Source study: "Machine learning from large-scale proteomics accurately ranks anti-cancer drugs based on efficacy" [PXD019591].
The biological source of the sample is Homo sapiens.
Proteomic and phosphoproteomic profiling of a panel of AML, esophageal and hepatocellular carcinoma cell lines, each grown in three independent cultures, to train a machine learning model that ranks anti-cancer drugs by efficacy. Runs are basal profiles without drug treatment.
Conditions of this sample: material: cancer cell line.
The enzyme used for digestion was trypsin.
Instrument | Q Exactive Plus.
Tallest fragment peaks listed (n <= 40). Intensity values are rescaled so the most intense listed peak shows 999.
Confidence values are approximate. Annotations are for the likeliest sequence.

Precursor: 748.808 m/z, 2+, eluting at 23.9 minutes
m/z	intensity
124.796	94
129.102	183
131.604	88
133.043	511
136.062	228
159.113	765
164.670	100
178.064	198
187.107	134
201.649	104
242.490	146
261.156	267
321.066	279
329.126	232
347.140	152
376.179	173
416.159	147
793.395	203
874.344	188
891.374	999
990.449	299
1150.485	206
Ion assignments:
261.156  y2
376.179  y3
891.374  y8
990.449  y9
1150.485  y10
187.107  b2
347.140  b3
129.102  y1-18
874.344  y8-17
329.126  b3-18
159.113  a2
321.066  int. C(+57.02)C(+57.02)
133.043  Imm-C(cam)
Hits: {"SVC(+57.02)C(+57.02)VSNNAEDNK": 0.99}
Molecular formula: C56H93N19O25S2
Calculated mass: 1495.6031 Da
Share of listed intensity explained: 77%
Cleavages seen: 6 of 12
Protein: Nuclear pore complex protein Nup153 (NUP153, P49790)
Position in protein: 800-812
Stretches of unproven order: S1-V2, S6-E10, N12-K13